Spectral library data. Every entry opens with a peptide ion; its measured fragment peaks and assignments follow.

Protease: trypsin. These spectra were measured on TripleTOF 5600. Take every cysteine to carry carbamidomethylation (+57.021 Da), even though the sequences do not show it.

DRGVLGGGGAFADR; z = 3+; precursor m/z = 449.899
103.055	5	?
112.089	5	immonium R-NH3
115.050	7	int GG
115.088	5	?
116.074	5	?
120.082	58	immonium F
127.052	4	?
141.068	7	?
158.094	10	y1-NH3
172.073	6	int GGG
175.120	28	y1
191.118	9	int AF-CO
196.068	5	?
205.985	5	?
212.102	6	?
213.087	5	?
219.114	5	int AF
233.984	7	?
254.631	5	y4++
255.109	31	b2-NH3
272.136	10	b2
273.120	18	y2-NH3
285.204	10	?
290.149	17	y2
295.105	8	?
300.132	4	?
301.164	6	a3
312.132	22	b3-NH3
313.200	5	int RGV
314.184	8	?
324.135	4	?
329.159	18	b3
344.156	8	y3-NH3
361.184	72	y3
383.199	7	?
400.230	41	a4
411.196	5	b4-NH3
428.227	34	b4
433.206	8	?
457.254	5	?
485.247	4	b11-H2O++
491.230	6	y4-NH3
508.251	100	y4
513.313	21	a5
514.277	8	?
541.308	19	b5
542.269	9	?
570.334	6	a6
579.287	18	y5
598.332	20	b6
599.294	4	?
627.367	7	?
628.338	4	?
636.309	19	y6
655.356	14	b7
684.373	8	?
693.330	10	y7
712.373	13	b8
741.404	23	a9
750.351	15	y8
769.393	49	b9
807.371	13	y9
812.434	17	a10
840.432	17	b10
Confidence in the match: 99%

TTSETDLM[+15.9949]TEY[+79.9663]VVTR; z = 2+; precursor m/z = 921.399
136.076	1	immonium Y
204.090	2	?
217.077	1	?
226.120	2	?
227.102	2	?
229.121	2	?
234.122	2	?
238.127	1	?
254.106	2	?
272.119	2	b3-H2O
276.164	3	y2
346.117	3	?
350.224	2	?
352.150	2	?
375.234	3	y3
460.254	2	?
474.129	2	int TEY[+79.9663]
474.310	8	y4
486.301	4	?
502.220	2	b5-H2O
537.245	2	?
578.250	2	?
593.227	2	?
599.222	2	?
600.753	2	?
618.287	2	?
643.271	2	?
717.328	4	y5
730.985	3	?
748.347	5	b7
761.383	2	?
776.836	3	y12++
828.366	3	y6-H2O
846.367	7	y6
871.935	6	?
872.414	5	p-H3PO4++
899.911	3	?
915.369	4	?
918.400	4	?
947.432	12	y7
948.421	3	?
1012.456	2	?
1030.440	3	?
1055.522	2	?
1094.468	8	y8
1135.547	1	?
1143.499	1	?
1188.593	3	?
1207.555	6	y9
1231.670	1	?
1258.541	1	?
1258.618	3	?
1304.624	1	?
1314.546	1	?
1322.534	3	?
1323.615	2	?
1359.598	1	?
1387.544	2	?
1423.572	5	?
1423.645	4	y11
1467.586	3	b12
1723.767	1	?
1823.751	9	?
1841.807	100	p
Confidence in the match: 99%

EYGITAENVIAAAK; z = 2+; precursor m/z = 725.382
129.102	3	y1-H2O
136.075	9	immonium Y
143.120	7	?
147.112	7	y1
159.094	3	?
175.092	3	?
175.118	5	?
186.130	3	?
202.084	4	?
211.146	3	?
214.113	3	?
220.095	4	?
247.111	8	?
249.152	4	?
254.149	5	?
265.116	17	a2
275.106	15	b2-H2O
277.160	4	?
289.190	8	y3
293.115	5	b2
304.127	5	?
350.132	12	b3
360.219	8	y4
392.184	5	?
416.181	5	?
417.222	10	?
418.211	4	?
435.225	7	a4
445.204	7	b4-H2O
463.225	8	b4
473.303	14	y5
546.258	7	b5-H2O
572.388	6	?
581.286	4	?
593.281	7	?
607.308	4	a6
631.351	4	?
635.309	9	b6
664.336	4	?
667.312	4	?
686.431	6	y7
699.365	4	?
708.328	5	?
716.363	8	?
760.386	5	?
813.483	4	?
815.465	17	y8
831.416	5	?
835.354	4	?
860.413	4	?
886.494	31	y9
926.570	9	?
945.470	5	?
977.462	3	b9
980.521	5	?
981.449	4	?
987.542	100	y10
988.559	7	?
1025.636	3	?
1031.541	3	?
1041.361	2	?
1101.644	3	?
1157.648	16	y12
1173.578	7	?
Confidence in the match: 99%

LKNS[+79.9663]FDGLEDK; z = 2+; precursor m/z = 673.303
110.071	15	?
129.101	100	y1-H2O
130.086	38	y1-NH3
147.110	31	y1
167.083	23	?
226.114	61	?
242.187	38	b2
243.137	23	?
262.138	69	y2
286.135	31	?
316.108	16	?
338.211	16	?
348.203	23	?
373.169	46	y3-H2O
391.190	31	y3
419.213	15	?
446.169	31	?
523.221	23	b4
559.255	38	?
561.292	61	y5
568.219	23	?
624.313	46	p-H3PO4++
624.793	31	?
676.325	46	y6
686.338	23	?
727.324	23	?
823.373	46	y7
844.418	23	?
868.225	15	?
873.416	23	?
892.404	53	y8-H3PO4
945.427	31	?
971.453	15	?
1006.427	100	?
1007.461	31	?
1018.538	15	?
1028.485	15	?
1041.441	15	?
1044.484	31	?
1084.482	15	b9
1101.527	15	b10-H3PO4
1104.426	38	y9
1157.506	15	?
1161.433	15	?
1327.628	31	?
1629.575	8	?
1647.654	8	?
1789.694	8	?
1829.872	8	?
Confidence in the match: 99%

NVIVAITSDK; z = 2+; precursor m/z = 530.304
110.072	9	?
127.084	6	?
129.101	11	y1-H2O
141.103	17	?
169.096	11	?
185.168	11	?
186.122	40	a2
213.158	19	int VI
214.117	39	b2
262.137	11	y2
268.161	7	?
284.196	9	int IVA
286.106	6	?
327.199	9	b3
349.166	13	y3
381.195	4	?
441.192	4	?
450.216	26	y4
486.272	4	?
545.288	7	y5-H2O
563.302	8	y5
634.333	20	y6
643.263	4	?
645.392	4	?
666.341	7	?
715.402	7	y7-H2O
733.408	41	y7
746.349	4	?
791.441	4	?
828.469	4	y8-H2O
846.495	100	y8
847.484	6	?
864.442	6	?
945.556	4	y9
955.496	4	?
1121.654	2	?
1161.449	2	?
1219.700	2	?
1280.549	2	?
1361.667	2	?
1475.703	2	?
Confidence in the match: 99%

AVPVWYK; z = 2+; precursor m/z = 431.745
127.086	7	?
129.104	11	y1-H2O
130.064	9	?
130.085	7	y1-NH3
136.076	9	immonium Y
143.119	46	a2
147.114	9	y1
159.094	48	immonium W
169.134	23	int VP-CO
171.115	8	b2
197.128	18	int VP
206.165	9	?
248.107	6	?
258.166	8	?
260.107	9	?
277.128	9	?
286.161	7	?
305.132	12	?
310.177	37	y2
322.159	18	?
346.695	48	y5++
350.143	5	?
365.199	6	?
383.207	38	int PVW
449.209	5	?
451.233	6	?
459.201	2	?
479.228	3	y3-NH3
496.255	56	y3
518.268	7	?
546.263	9	?
564.293	2	?
595.323	39	y4
648.338	2	?
674.376	2	?
692.377	100	y5
868.444	1	?
Confidence in the match: 99%